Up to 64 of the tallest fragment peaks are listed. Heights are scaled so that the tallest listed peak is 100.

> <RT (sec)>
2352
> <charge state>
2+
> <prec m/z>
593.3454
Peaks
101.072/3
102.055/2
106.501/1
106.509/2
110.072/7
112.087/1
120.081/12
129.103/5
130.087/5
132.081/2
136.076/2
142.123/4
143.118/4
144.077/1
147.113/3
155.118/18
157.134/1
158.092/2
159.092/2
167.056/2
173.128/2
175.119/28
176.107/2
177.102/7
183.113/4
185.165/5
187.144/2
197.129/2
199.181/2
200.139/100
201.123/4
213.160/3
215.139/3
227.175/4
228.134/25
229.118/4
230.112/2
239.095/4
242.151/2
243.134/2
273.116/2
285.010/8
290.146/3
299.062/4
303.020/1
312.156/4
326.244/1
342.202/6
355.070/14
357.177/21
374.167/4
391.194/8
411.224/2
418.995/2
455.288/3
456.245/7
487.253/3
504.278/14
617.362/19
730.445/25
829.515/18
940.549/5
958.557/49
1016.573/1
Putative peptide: [Carbamidomethyl]-GIEVLLLTDR (70%); else something else (30%)
Peak assignments: 102.055 E immonium, 112.087 R-NH3 immonium, 158.092 y(1)-NH3, 175.119 y(1), 185.165 int. VL-CO, 187.144 int. LT-CO, 197.129 int. LT-H2O, 199.181 int. LL-CO, 200.139 a(2), 201.123 int. EV-CO, 213.160 int. VL, 215.139 int. LT, 227.175 int. LL, 228.134 b(2), 229.118 int. EV, 243.134 int. IE, 290.146 y(2), 326.244 int. VLL, 342.202 int. IEV, 357.177 b(3), 374.167 y(3)-NH3, 391.194 y(3), 455.288 int. IEVL, 456.245 b(4), 487.253 y(4)-NH3, 504.278 y(4), 617.362 y(5), 730.445 y(6), 829.515 y(7), 940.549 y(8)-H2O, 958.557 y(8)

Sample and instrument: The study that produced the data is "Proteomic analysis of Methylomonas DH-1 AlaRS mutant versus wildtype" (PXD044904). Organism: Methylomonas sp. The study asks why a single-point mutation (L219M) in alanyl-tRNA synthetase raises lactate tolerance in the methanotroph Methylomonas sp. DH-1. Whole-cell proteomes of strains carrying wild-type AlaRS or AlaRS L219M were compared under normal growth and lactate stress. Recorded for this sample: strain: DH-1; material: cells; medium: nitrate mineral salts medium with 20% methane. The peptides come from proteins digested with trypsin. Mass spectrometer: Q Exactive Plus. Fragmentation method: HCD.